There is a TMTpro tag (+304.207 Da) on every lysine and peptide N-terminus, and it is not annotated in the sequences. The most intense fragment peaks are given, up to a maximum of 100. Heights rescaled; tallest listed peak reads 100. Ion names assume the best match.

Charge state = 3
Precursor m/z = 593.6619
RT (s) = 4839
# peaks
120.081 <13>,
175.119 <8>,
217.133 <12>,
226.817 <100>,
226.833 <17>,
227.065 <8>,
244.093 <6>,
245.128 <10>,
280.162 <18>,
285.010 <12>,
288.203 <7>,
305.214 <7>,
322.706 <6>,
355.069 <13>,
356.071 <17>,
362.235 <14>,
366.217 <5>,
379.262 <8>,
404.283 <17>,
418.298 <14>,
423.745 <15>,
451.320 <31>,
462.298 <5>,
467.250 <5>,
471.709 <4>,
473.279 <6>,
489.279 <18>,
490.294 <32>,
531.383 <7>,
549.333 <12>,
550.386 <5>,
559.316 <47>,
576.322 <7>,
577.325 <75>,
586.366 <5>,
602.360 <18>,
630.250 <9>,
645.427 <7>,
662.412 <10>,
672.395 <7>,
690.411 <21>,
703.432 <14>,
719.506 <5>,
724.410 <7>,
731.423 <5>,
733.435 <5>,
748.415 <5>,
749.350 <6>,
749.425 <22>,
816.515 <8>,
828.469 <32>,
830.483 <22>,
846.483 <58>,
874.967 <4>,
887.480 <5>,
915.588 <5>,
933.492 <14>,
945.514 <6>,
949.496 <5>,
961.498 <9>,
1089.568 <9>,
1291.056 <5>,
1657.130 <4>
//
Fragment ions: 577.325 -> b3, 846.483 -> y7, 559.316 -> b3-H2O, 490.294 -> b2, 690.411 -> b4, 423.745 -> y7^2, 933.492 -> b6, 362.235 -> b1, 120.081 -> immonium F, 549.333 -> a3, 662.412 -> a4, 1089.568 -> y9, 175.119 -> y1, 288.203 -> y2, 305.214 -> cleaved tag, 672.395 -> b4-H2O, 473.279 -> y4, 462.298 -> a2, 733.435 -> y6, 586.366 -> y5
Candidate peptides:
1) GQSLQDP[Oxidation]FLNALR (prob. 0.60)

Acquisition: Peptides were generated by digestion with trypsin. MS used: Orbitrap Fusion Lumos.